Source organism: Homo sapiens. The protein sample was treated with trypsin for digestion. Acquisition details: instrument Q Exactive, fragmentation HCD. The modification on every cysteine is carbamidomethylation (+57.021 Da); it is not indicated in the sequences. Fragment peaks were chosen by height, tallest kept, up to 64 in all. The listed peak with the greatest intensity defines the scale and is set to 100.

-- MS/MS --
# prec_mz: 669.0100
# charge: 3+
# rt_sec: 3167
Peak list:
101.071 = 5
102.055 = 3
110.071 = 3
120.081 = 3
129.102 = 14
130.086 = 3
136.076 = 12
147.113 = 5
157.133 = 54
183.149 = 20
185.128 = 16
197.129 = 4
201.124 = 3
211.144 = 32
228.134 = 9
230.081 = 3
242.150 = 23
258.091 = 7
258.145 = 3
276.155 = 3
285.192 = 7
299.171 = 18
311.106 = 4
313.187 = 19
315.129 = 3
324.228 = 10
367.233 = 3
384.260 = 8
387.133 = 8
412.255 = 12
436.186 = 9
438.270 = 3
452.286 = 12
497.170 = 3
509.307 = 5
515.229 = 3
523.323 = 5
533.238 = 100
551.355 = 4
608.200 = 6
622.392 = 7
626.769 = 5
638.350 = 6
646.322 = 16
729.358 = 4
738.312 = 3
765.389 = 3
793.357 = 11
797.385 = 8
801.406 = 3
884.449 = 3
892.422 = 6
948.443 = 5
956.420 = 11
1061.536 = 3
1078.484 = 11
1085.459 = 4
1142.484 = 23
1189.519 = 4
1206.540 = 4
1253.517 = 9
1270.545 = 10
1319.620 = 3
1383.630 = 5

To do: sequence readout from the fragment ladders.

At charge 3+, a precursor m/z of 669.0100 gives a neutral mass of 2004.008 Da.

y series, reading in from the C-terminus, initial value water plus a proton (19.018):
y1 147.113: +128.095 = K
y2 276.155: +129.042 = E
y3 436.186: +160.031 = C(+57.02)
y4 533.238: +97.052 = P
y5 646.322: +113.084 = L/I
y6 793.357: +147.035 = M(+15.99)
y7 956.420: +163.063 = Y
y8 1085.459: +129.039 = E
y9 1142.484: +57.025 = G
y10 1270.545: +128.061 = Q
y11 1383.630: +113.085 = L/I
Interval from the last y ion to the full peptide (MH+): 621.39 = residues not identified by this step

b series, N-terminal residue first, counted from a proton (1.007):
b2 185.128: +184.121 = a gap, perhaps A + L/I
b3 242.150: +57.022 = G
b4 313.187: +71.037 = A
b5 412.255: +99.068 = V
b6 509.307: +97.052 = P
b7 622.392: +113.085 = L/I

That gives [184.121]GAVPLLQGEYM(ox)LPCEK; these steps do not settle the rest. L is written for L/I.

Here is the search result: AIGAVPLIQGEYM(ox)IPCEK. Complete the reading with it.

AI weighs 184.121, for the gap of 184.121.
The whole peptide comes to 2004.006 Da, against 2004.008 measured.

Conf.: secure
Peaks accounted for:
147.113	y1
276.155	y2
436.186	y3
533.238	y4
646.322	y5
793.357	y6
956.420	y7
1085.459	y8
1142.484	y9
1270.545	y10
1383.630	y11
797.385	y13^2+
185.128	b2
242.150	b3
313.187	b4
412.255	b5
509.307	b6
622.392	b7
129.102	y1-H2O
130.086	y1-NH3
258.145	y2-H2O
515.229	y4-H2O
729.358	y6-CH4SO
892.422	y7-CH4SO
1078.484	y9-CH4SO
1206.540	y10-CH4SO
1253.517	y10-NH3
626.769	y10-H2O^2+
1319.620	y11-CH4SO
765.389	y13-CH4SO^2+
157.133	a2
285.192	a4
384.260	a5
183.149	PL-CO internal
197.129	VP internal
211.144	PL internal
228.134	GAV internal
258.091	PC internal
299.171	IQG internal
311.106	YM(ox) internal
315.129	QGE internal
324.228	PLI internal
387.133	PCE internal
452.286	PLIQ internal
497.170	GEYM(ox) internal
638.350	PLIQGE internal
101.071	Imm-Q
102.055	Imm-E
136.076	Imm-Y